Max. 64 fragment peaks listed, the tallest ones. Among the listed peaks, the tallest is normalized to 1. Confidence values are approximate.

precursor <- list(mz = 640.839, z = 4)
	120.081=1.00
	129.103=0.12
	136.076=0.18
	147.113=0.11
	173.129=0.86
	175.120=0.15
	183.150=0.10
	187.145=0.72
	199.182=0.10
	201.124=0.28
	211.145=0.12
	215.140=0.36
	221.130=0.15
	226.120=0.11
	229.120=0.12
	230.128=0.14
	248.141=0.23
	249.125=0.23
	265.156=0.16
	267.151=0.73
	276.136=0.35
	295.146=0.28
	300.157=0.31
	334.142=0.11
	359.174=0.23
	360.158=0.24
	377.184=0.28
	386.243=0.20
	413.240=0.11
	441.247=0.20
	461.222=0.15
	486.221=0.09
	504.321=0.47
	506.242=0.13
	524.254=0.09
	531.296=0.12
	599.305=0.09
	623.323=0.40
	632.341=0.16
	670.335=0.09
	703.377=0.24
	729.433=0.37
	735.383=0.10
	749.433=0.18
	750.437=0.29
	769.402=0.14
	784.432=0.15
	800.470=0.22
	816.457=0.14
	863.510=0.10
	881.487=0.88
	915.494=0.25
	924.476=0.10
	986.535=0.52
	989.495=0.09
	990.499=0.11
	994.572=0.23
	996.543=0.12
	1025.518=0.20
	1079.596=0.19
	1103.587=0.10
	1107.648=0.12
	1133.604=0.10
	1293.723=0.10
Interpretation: SLGGWQRPEITPLENLVM[Oxidation]HPAAK
Match confidence: 90%
Backbone bonds with an ion: 6 of 22 | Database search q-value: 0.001 | Organism: Drosophila melanogaster | Order taken from the database: S1-L2, G3-E14, N15-L16, M18-H19, P20-A22
Explained peaks: {"147.113": "y1", "386.243": "y4", "670.335": "y6", "769.402": "y7", "996.543": "y9", "201.124": "b2", "129.103": "y1-H2O", "173.129": "a2"}

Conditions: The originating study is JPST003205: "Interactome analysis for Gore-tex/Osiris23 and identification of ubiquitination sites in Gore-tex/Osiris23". Taxonomy: Drosophila melanogaster. Sample details: strain: Schneider 2 (S2) cells; material: cultured cells; medium: Sf-900II serum-free medium. The protein sample was treated with trypsin for digestion.